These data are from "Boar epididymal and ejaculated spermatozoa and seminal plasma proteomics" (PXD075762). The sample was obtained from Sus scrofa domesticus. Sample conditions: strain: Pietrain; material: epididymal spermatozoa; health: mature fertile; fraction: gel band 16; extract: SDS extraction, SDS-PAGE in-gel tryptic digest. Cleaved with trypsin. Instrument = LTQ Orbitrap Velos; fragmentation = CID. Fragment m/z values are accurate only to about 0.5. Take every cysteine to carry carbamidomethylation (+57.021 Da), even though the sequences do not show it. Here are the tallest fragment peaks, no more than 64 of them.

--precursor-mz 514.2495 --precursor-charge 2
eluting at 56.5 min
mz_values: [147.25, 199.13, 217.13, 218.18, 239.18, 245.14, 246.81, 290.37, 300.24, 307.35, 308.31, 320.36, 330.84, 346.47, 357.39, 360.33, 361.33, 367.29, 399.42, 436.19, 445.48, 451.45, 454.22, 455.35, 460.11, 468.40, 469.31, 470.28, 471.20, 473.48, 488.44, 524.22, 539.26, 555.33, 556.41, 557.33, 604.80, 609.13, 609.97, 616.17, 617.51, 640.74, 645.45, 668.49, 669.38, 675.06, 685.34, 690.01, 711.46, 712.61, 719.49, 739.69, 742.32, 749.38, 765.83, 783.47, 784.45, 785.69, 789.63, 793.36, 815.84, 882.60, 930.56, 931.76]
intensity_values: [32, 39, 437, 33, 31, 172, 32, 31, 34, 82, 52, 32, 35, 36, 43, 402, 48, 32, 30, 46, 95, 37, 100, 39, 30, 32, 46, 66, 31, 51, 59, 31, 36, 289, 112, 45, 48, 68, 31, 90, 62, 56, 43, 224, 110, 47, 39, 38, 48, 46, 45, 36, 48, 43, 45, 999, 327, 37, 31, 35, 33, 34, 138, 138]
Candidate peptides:
1) PFDLTFCK (99%)
Matched intensity: 60%
Bonds covered: 7 of 7
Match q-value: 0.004
Neutral mass: 1026.484 Da
What each peak is:
147.25 → y1
307.35 → y2
454.22 → y3
555.33 → y4
668.49 → y5
783.47 → y6
930.56 → y7
245.14 → b2
360.33 → b3
473.48 → b4
217.13 → a2
361.33 → b3 13C
669.38 → y5 13C
784.45 → y6 13C